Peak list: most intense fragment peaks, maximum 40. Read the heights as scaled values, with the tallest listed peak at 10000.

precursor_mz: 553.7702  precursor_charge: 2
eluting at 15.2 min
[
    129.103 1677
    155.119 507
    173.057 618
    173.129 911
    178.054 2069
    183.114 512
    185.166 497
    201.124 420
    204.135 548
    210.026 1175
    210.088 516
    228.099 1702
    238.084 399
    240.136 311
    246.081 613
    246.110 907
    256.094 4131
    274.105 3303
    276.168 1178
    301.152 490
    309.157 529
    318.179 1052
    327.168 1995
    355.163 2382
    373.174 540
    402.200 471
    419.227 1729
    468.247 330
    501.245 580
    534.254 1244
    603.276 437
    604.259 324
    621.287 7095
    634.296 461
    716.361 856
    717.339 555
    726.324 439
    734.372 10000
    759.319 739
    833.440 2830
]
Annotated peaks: 204.135: y2, 318.179: y3, 419.227: y4, 534.254: y5, 621.287: y6, 734.372: y7, 833.440: y8, 173.057: b2, 274.105: b3, 373.174: b4, 129.103: y1-H2O, 301.152: y3-NH3, 402.200: y4-NH3, 603.276: y6-H2O, 604.259: y6-NH3, 716.361: y7-H2O, 717.339: y7-NH3, 256.094: b3-H2O, 355.163: b4-H2O, 468.247: b5-H2O, 246.110: a3, 173.129: TV-CO internal, 183.114: TV-H2O internal, 201.124: TV internal
Best match: DGTVLSDTNGK (0.99)
Chemical formula: C44H75N13O20
Precursor mass error: +0.6 ppm
Matched intensity: 76%
Bonds covered: 8 of 10
Order not fixed by the main ion series: D1-G2, G10-K11

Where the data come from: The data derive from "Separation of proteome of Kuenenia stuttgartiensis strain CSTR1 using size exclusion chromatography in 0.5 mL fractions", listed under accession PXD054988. Species: Candidatus Kuenenia stuttgartensis. The enzyme used for digestion was trypsin. The instrument in this experiment was Orbitrap Fusion; ions were fragmented by HCD.